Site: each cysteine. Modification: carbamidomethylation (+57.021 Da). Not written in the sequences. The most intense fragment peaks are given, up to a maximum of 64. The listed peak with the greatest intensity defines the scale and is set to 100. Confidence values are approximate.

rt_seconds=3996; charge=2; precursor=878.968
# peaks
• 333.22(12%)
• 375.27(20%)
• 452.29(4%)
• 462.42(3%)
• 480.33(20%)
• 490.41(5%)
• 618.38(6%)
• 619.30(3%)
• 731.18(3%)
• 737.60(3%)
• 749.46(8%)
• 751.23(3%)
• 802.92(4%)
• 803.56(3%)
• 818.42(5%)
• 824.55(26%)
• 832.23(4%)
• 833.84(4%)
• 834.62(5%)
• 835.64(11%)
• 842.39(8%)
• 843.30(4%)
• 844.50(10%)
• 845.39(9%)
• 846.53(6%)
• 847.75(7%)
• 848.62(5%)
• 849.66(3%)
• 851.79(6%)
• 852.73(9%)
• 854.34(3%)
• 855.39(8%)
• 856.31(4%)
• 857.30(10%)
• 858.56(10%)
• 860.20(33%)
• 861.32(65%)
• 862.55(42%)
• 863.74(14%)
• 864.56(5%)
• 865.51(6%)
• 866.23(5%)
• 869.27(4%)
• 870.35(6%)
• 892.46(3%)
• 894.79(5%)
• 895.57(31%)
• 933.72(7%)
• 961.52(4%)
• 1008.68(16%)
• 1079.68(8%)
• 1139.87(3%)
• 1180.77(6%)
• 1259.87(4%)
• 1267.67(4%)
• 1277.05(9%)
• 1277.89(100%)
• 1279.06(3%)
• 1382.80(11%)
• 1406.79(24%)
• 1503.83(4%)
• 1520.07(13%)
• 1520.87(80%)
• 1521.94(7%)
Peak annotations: 737.60: y6, 824.55: y7, 895.57: y8, 1008.68: y9, 1079.68: y10, 1180.77: y11, 1277.89: y12, 1406.79: y13, 1520.87: y14, 480.33: b4, 749.46: b7, 933.72: b9, 1259.87: y12-H2O, 1503.83: y14-NH3, 333.22: b3-H2O, 462.42: b4-H2O, 844.50: b8-H2O, 452.29: a4, 834.62: a8, 1279.06: y12 iso1, 1521.94: y14 iso1
Matches: {"HVNEPTAIASLQDTVR(+6.02)": "confident"}
Chemical formula: C68[13C]6H123N23O26
Monoisotopic mass: 1755.9211 Da
Bond coverage: 9 of 15
Protein match: Glutamate synthase [NADH] (GLT1, Q12680)
Residues: 869-884
Species: Saccharomyces cerevisiae
Observed mass: 1755.921 Da
Residues the ladder does not order: H1-V2, L11-R16

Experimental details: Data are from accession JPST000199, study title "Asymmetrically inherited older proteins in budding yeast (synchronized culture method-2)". Sampled organism(s): Saccharomyces cerevisiae. Sample details: run type: fraction series; material: mother cells; time: one synchronized cell cycle from virgin G1 cells; fraction: 7. Enzyme used for proteolysis: trypsin. Measured on LTQ Orbitrap. MS2 resolution: low (0.5 m/z tolerance).